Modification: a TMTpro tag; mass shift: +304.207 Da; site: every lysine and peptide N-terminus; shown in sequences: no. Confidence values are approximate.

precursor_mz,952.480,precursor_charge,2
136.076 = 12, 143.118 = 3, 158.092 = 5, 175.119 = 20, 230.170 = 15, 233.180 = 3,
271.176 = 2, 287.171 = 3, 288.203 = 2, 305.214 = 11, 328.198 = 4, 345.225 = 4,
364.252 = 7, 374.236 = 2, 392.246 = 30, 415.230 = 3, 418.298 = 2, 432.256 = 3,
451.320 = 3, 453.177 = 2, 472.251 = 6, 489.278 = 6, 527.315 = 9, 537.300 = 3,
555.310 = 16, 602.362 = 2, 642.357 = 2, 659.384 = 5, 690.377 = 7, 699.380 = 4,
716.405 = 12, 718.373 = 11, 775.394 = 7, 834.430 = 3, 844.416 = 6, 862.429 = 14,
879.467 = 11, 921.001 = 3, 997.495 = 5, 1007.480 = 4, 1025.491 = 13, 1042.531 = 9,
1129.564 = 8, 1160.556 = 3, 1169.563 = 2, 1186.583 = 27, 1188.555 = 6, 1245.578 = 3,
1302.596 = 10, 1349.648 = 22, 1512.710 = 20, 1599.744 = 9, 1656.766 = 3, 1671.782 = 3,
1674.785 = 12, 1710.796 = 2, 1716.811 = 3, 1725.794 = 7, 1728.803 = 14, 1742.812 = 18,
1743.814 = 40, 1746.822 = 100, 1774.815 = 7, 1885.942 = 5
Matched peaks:
y1	175.119
y2	288.203
y3	345.225
y4	432.256
y5	489.278
y6	602.362
y7	659.384
y8	716.405
y9	879.467
y10	1042.531
y11	1129.564
y12	1186.583
y13	1349.648
y14	1512.710
b1	392.246
b2	555.310
b3	718.373
b4	775.394
b5	862.429
b6	1025.491
b7	1188.555
b8	1245.578
b9	1302.596
y1-NH3	158.092
y2-NH3	271.176
y3-NH3	328.198
y4-NH3	415.230
y5-NH3	472.251
y7-NH3	642.357
y8-NH3	699.380
y12-NH3	1169.563
b2-H2O	537.300
b5-H2O	844.416
b6-H2O	1007.480
a1	364.252
a2	527.315
a3	690.377
a5	834.430
a6	997.495
a7	1160.556
Imm-Y	136.076
cleaved tag	305.214
Leading candidate: SYYGSYYGGLGSGIR (very high, 99%)
Modifications: only the fixed ones
Molecular formula: C81[13C]7H127N19[15N]2O26
Calculated monoisotopic mass: 1902.9437 Da
Explained intensity: 58%
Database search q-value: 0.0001
Protein match: Keratin-associated protein 19-5 (Krtap19-5, O08632)
Precursor neutral mass: 1902.945 Da

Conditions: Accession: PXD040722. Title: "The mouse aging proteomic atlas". Organism of origin: Mus musculus. Experimental condition: strain: C57BL/6J; genotype: wild type; mixed in run: ages 6, 15, 24 and 30 months. Protease: trypsin. MS/MS acquired on Orbitrap Fusion Lumos.